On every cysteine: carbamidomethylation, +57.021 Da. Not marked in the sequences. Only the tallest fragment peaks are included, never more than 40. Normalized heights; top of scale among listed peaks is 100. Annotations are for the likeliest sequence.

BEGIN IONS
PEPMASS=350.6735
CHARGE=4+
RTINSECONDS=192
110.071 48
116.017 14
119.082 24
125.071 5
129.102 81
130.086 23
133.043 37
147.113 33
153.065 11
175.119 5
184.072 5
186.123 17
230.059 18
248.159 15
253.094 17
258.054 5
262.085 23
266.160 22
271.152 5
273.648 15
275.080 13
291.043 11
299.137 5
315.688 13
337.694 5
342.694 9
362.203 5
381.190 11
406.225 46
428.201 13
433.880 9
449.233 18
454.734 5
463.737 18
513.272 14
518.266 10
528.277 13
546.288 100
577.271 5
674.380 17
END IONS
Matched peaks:
ion	m/z
y1	147.113
y2	248.159
y3	362.203
y4	449.233
y5	546.288
y5(2+)	273.648
y6	674.380
y6(2+)	337.694
y7(2+)	406.225
y7(3+)	271.152
b2	262.085
y1-H2O	129.102
y1-NH3	130.086
y5-H2O	528.277
y8-NH3(2+)	454.734
internal HK	266.160
internal CN	275.080
immonium H	110.071
immonium C(cam)	133.043
Leading candidate: TCNVNHKPSNTK
Confidence: confident, 99%
Modifications: only the fixed ones
Error: -1.8 ppm
Cleavages seen: 8 of 11
Protein match: Immunoglobulin heavy constant gamma 3 (IGHG3, P01860)
Location: 82-93
Organism: Homo sapiens
Measured neutral mass: 1398.665 Da
Order not fixed by the main ion series: T1-C2, N3-N5

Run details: The biological material was derived from Homo sapiens. Recorded for this sample: material: lung tissue; clinical group: lung adenocarcinoma tumor; method: nanoLC-MS/MS, Q Exactive Plus, data-dependent, label-free. Dissociation method: HCD.